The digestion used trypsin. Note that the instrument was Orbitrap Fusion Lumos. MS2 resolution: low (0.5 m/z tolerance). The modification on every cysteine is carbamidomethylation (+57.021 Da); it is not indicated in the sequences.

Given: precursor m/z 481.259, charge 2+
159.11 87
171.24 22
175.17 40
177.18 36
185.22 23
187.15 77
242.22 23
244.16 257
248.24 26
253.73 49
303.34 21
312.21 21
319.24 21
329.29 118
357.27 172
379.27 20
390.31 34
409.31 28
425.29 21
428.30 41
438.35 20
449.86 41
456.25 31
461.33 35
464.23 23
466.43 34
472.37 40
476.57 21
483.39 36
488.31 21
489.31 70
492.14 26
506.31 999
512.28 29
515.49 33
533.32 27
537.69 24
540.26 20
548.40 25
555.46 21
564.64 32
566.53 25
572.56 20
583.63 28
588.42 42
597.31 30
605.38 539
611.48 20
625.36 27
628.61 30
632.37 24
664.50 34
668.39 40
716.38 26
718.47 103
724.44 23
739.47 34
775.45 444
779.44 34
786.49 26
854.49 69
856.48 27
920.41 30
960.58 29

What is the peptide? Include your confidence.
DAGLVPYAR
Estimated confidence: 0.99
Close rivals: none

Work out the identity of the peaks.
y1	175.17
y3	409.31
y4	506.31
y5	605.38
y6	718.47
y7	775.45
b2	187.15
b3	244.16
b4	357.27
b5	456.25
b7	716.38
y4-H2O	488.31
y4-NH3	489.31
b5-H2O	438.35
a2	159.11
a4	329.29
a5	428.30